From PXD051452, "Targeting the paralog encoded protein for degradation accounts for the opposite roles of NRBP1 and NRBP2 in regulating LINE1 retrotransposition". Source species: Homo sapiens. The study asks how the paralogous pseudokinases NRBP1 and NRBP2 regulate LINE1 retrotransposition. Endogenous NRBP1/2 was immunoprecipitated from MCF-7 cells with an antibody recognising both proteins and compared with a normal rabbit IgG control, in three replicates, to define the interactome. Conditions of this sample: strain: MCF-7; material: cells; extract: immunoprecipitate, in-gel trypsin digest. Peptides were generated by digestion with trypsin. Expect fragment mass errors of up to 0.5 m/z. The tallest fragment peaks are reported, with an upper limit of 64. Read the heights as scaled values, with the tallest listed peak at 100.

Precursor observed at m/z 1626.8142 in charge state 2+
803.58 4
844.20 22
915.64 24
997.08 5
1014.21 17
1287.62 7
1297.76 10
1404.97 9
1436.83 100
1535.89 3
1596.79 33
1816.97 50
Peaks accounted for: 1436.83 y(13), 1535.89 y(14), 915.64 b(10), 1297.76 b(14), 1816.97 b(18)
Candidate: [Delta:H(2)C(2)]-VLSSSGSEAAVPSVC[Carbamidomethyl]FLVPPPNQEAQEAVTR (confidence 40%)
Precursor neutral mass: 3251.614 Da